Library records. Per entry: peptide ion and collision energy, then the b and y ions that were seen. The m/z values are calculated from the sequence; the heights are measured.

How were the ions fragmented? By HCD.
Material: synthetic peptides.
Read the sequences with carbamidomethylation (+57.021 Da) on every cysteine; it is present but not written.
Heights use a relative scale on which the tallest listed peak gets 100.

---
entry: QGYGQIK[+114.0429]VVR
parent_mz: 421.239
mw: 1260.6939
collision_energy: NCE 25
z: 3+
mz_array: [175.119,186.087,274.187,308.200,349.151,364.742,373.256,406.172,428.772,457.283,534.231,538.814,615.394,647.315,728.478]
intensity_array: [23,11,40,57,13,38,100,18,10,17,8,8,61,5,15]
ann: ["y1","b2","y2","y4^2+","b3","y5^2+","y3","b4","y6^2+","y7^2+","b5","y8^2+","y4","b6","y5"]

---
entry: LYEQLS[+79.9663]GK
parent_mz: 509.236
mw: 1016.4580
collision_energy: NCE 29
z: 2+
mz_array: [147.113,204.134,277.155,371.133,484.217,741.318,904.381]
intensity_array: [40,12,100,25,12,74,66]
ann: ["y1","y2","b2","y3","y4","y6","y7"]

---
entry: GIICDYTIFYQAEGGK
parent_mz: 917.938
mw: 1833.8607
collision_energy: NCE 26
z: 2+
mz_array: [147.113,171.113,204.134,261.156,284.197,390.198,444.228,461.235,559.254,589.294,722.318,752.357,776.343,823.365,832.885,899.426,936.450,1012.510,1113.557,1276.621,1391.648,1551.678,1664.762]
intensity_array: [4,17,3,22,20,12,6,24,6,22,8,43,10,8,9,100,6,50,71,41,56,60,7]
ann: ["y1","b2","y2","y3","b3","y4","b4","y5","b5","y6","b6","y7","y13^2+","b7","y14^2+","y8","b8","y9","y10","y11","y12","y13","y14"]